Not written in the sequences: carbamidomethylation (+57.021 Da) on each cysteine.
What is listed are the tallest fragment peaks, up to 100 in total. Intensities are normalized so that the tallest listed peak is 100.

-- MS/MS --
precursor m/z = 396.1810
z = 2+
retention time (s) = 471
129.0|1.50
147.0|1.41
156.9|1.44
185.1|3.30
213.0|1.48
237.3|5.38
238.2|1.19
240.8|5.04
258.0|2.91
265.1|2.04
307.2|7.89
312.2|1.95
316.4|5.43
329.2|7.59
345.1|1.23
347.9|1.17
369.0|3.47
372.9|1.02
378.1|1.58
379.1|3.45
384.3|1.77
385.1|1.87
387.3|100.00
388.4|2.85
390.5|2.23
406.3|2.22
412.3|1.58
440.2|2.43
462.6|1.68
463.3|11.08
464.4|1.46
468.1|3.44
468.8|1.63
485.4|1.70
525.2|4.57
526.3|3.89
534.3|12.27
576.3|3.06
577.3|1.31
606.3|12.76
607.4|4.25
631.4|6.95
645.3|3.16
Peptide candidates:
  CPAGVCK	0.99
Mods: only the fixed ones
Chemical formula: C31H54N10O10S2
Mass error: +1.1 ppm
Bonds covered: 6 of 6
Order not fixed by the main ion series: none
Annotation:
258.0 → b2
307.2 → y2
316.4 → y6 2+
329.2 → b3
387.3 → precursor-H2O 2+
406.3 → y3
463.3 → y4
464.4 → y4 isotope
534.3 → y5
631.4 → y6
645.3 → b6

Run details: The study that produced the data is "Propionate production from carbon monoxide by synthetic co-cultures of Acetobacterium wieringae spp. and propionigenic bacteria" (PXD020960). The study's record names Acetobacterium wieringae and Anaerotignum neopropionicum DSM 3847. Cell pellets lysed in SDS buffer with sonication; 60 µg protein run shortly on SDS-PAGE, lane cut into four slices, reduced, alkylated, in-gel trypsin digested, C18 cleanup; nanoLC C18 reversed phase, LTQ-Orbitrap XL positive mode, data-dependent CID MS/MS, label-free quantitation. Conditions of this sample: strain: Acetobacterium wieringae strain JM + Anaerotignum neopropionicum DSM 3847; material: cell pellet; treatment: carbon monoxide with 20 mM acetate; medium: basal medium with 1 mM formate, 0.1 g/L yeast extract, 20 mM acetate, CO/N2/CO2 (50:30:20) headspace; time: day 4; extract: SDS lysate, in-gel trypsin digest; fraction: gel slice 1. The digest was prepared with trypsin. The technique used to fragment the peptides was CID. Fragment m/z values are accurate only to about 0.5.